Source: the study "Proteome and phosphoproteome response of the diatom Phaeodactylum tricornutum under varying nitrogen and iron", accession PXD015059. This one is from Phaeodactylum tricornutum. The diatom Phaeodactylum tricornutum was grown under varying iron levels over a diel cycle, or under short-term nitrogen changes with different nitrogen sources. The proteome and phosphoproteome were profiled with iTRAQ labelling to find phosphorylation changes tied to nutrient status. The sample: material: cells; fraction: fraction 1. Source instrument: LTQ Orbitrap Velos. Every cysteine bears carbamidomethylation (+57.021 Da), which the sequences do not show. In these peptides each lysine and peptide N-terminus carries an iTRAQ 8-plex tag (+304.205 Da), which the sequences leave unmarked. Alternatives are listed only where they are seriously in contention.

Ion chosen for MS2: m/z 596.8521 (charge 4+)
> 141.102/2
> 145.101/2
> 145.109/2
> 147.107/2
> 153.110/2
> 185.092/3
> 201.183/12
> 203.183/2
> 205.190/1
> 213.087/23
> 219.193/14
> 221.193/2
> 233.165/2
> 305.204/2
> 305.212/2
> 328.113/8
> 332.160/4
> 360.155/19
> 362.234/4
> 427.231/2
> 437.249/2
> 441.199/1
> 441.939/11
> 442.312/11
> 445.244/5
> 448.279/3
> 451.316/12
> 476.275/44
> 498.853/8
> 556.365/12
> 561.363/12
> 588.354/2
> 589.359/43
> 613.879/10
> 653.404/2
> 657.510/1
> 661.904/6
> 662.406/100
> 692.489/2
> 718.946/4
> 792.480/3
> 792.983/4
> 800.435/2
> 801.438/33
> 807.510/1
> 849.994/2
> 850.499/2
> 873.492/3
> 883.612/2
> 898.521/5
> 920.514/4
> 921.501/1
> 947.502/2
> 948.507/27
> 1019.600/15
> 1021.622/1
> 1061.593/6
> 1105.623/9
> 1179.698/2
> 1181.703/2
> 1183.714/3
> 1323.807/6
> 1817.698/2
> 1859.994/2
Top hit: GNIPDFIPDDIKK
Est. probability: 99%
Modified residues: only the fixed ones | Elemental formula: C88[13C]21H178N25[15N]3O30 | Mass error: -3.6 ppm | Cleavages seen: 12 of 12 | Order not fixed by the main ion series: none
Matched peaks: {"y6^2": 662.41, "b2": 476.28, "b3": 589.36, "b5": 801.44, "b6": 948.51, "internal PD": 213.09, "internal PDF": 360.16, "y4^2": 556.37, "a3": 561.36, "y1": 451.32, "y6^3": 441.94, "y2^2": 442.31, "y5^2": 613.88, "internal PDD": 328.11, "y3^2": 498.85, "b7": 1061.59, "y6": 1323.81, "y10^2": 898.52, "a6": 920.51, "b1": 362.23, "y8^2+i": 792.98, "y7^2": 718.95, "internal PD-CO": 185.09, "internal PDDIK": 873.49, "a2": 448.28, "y8^2": 792.48, "y9^2+i": 850.50, "y6-H2O^2": 653.40, "intact tag": 305.21, "y9^2": 849.99, "y2": 883.61, "internal IPDD": 441.20}